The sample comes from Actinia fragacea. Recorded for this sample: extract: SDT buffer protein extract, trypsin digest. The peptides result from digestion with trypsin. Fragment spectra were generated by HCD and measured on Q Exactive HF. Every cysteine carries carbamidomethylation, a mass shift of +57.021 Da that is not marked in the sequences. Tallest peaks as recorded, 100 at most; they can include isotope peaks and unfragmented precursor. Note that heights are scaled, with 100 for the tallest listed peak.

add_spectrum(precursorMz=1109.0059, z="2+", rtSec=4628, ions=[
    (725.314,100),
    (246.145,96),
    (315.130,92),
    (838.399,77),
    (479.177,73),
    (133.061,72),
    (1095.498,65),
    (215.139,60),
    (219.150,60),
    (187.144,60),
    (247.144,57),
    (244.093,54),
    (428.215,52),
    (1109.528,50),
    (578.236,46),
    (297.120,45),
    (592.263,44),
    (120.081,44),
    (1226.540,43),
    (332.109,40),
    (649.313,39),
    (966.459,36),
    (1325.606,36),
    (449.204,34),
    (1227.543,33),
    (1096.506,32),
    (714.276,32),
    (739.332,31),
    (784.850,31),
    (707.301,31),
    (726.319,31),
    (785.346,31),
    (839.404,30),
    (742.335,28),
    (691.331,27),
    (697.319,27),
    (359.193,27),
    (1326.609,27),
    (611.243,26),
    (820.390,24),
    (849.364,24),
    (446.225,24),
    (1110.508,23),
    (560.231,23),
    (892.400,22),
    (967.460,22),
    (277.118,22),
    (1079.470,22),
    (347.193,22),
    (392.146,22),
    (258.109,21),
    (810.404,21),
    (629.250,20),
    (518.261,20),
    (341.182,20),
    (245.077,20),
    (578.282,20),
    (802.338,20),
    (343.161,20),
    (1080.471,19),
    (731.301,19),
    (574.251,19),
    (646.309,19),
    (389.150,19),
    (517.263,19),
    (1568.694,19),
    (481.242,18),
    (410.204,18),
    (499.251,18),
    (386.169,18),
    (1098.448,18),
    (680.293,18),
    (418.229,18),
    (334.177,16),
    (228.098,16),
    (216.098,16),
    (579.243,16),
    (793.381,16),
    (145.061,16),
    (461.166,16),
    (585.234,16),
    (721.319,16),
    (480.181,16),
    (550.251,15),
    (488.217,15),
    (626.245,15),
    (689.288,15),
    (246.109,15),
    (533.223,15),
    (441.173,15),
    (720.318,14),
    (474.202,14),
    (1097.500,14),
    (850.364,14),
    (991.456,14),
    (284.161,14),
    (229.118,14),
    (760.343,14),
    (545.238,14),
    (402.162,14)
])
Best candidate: FVSDEFIQEMVNEASGSTIN
Confidence: 0.99
Mods: none; Chemical formula: C95H145N23O36S; Calculated mass: 2215.9943 Da; Precursor mass error: +1.3 ppm; Explained intensity: 57%; Protein match: Myosin regulatory light polypeptide 9-like (LOC116302469, A0A6P8ILE7); Residues: 63-82; Residues the ladder does not order: F1-V2, E5-F6, N12-E13, S15-S17
Peak annotations: 133.061 y1 | 246.145 y2 | 347.193 y3 | 578.282 y6 | 649.313 y7 | 892.400 y9 | 247.144 b2 | 334.177 b3 | 449.204 b4 | 725.314 b6 | 838.399 b7 | 966.459 b8 | 1095.498 b9 | 1226.540 b10 | 1325.606 b11 | 1568.694 b13 | 229.118 y2-NH3 | 760.343 y8-H2O | 560.231 b5-H2O | 707.301 b6-H2O | 820.390 b7-H2O | 219.150 a2 | 697.319 a6 | 810.404 a7 | 216.098 internal ASG | 228.098 internal GST-H2O | 246.109 internal GST | 297.120 internal NEA-H2O | 315.130 internal NEA | 332.109 internal SDE | 343.161 internal VNE | 359.193 internal GSTI | 389.150 internal QEM | 392.146 internal DEF | 402.162 internal NEAS | 474.202 internal EMVN | 479.177 internal SDEF | 488.217 internal QEMV | 518.261 internal EFIQ | 120.081 immonium F | 480.181 internal SDEF 13C | 726.319 b6 13C | 839.404 b7 13C | 967.460 b8 13C | 1096.506 b9 13C | 1097.500 b9 13C2 | 1227.543 b10 13C | 1326.609 b11 13C